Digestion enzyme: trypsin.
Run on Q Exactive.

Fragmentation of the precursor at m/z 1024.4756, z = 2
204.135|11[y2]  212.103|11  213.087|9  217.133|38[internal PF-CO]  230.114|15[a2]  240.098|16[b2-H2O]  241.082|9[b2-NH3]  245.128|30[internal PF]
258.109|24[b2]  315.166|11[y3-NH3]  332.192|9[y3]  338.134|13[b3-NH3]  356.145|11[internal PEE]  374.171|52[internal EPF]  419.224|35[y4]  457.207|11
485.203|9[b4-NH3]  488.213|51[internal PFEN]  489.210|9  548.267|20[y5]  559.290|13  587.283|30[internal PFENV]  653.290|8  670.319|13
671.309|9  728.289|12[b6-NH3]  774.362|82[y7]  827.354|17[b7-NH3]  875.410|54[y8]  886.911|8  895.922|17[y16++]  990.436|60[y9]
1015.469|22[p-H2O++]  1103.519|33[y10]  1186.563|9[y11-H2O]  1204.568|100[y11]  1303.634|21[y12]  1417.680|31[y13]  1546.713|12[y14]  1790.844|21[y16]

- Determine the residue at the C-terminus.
  K = lysine.

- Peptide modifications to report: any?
  No.

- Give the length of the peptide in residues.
  It contains 18 residues.

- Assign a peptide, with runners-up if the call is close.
  QEPFENVTIDTPEESQGK
Match confidence: high, 99%

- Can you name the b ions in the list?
  b2.